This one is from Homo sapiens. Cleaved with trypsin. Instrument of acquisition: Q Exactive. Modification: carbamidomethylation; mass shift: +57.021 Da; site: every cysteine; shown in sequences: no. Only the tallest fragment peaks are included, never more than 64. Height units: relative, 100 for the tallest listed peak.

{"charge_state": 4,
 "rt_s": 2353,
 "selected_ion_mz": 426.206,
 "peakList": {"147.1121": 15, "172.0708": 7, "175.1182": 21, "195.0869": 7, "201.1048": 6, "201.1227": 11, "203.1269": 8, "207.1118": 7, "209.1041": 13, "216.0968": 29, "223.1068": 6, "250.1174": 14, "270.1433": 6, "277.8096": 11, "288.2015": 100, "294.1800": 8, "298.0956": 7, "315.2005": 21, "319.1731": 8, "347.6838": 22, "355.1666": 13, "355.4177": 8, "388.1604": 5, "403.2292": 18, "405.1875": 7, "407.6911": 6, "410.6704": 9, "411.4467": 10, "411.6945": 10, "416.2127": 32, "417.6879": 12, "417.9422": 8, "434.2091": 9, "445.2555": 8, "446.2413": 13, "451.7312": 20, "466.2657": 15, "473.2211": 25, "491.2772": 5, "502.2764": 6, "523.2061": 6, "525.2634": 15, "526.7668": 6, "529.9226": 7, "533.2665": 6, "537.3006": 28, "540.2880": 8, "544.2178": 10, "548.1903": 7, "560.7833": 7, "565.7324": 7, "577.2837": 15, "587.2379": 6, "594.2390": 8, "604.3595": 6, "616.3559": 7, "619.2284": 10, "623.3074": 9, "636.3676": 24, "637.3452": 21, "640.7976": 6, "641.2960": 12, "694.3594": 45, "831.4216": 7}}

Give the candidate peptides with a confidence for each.
NGLHCAFAHGPHDLR 99%

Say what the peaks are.
172.0708 b_2
175.1182 y_1
195.0869 internal HG
209.1041 internal AH
277.8096 y_7+++
288.2015 y_2
298.0956 internal HC
319.1731 y_5++
347.6838 y_6++
355.1666 y_12++++
355.4177 y_12++++ M+1
403.2292 y_3
405.1875 b_4-NH3
416.2127 y_7++
451.7312 y_8++
473.2211 y_12+++
525.2634 y_9++
529.9226 y_14+++
540.2880 y_4
560.7833 y_10++
637.3452 y_5
640.7976 y_11++
694.3594 y_6
831.4216 y_7